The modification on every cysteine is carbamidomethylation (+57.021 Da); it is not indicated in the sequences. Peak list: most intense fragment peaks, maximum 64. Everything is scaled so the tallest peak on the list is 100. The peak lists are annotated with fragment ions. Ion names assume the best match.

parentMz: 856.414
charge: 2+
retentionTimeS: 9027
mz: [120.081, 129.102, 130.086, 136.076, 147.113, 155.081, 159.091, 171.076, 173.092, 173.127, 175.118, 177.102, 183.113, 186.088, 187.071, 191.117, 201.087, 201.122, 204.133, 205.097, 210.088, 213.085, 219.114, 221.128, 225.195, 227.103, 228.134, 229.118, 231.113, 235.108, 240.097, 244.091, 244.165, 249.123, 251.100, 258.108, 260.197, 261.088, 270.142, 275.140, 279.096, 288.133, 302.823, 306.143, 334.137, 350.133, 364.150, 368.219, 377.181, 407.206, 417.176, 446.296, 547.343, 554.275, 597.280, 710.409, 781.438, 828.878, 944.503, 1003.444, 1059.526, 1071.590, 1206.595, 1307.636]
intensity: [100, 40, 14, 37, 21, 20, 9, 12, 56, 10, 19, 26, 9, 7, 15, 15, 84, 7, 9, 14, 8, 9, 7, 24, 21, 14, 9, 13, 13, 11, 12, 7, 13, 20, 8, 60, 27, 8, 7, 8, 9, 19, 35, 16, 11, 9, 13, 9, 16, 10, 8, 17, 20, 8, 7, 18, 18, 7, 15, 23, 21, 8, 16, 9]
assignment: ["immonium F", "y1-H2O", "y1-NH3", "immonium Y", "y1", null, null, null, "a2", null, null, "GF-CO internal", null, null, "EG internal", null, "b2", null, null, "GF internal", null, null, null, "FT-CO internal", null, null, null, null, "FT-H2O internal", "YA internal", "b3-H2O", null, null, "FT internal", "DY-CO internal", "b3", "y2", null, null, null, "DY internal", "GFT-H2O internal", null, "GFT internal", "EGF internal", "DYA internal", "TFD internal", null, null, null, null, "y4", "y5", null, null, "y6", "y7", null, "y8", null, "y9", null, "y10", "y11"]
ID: AEGFTFDYAYTSVLK, probability 99%
Molecular formula: C81H114N16O25 | Monoisotopic mass: 1710.8141 Da | Matched intensity: 68% | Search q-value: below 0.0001 | Source protein: 2,3-bisphosphoglycerate-dependent phosphoglycerate mutase (gpmA, B4EST0) | Observed mass: 1710.813 Da | Stretches of unproven order: A1-E2, S12-V13

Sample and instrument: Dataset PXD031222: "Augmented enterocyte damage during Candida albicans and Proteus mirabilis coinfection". Species in the dataset: Candida albicans and Proteus mirabilis HI4320. Recorded for this sample: strain: HI4320; medium: KBM cell culture medium; treatment: none (unconditioned medium); time: 5 h. For digestion, trypsin was used. Spectra were acquired on Q Exactive HF.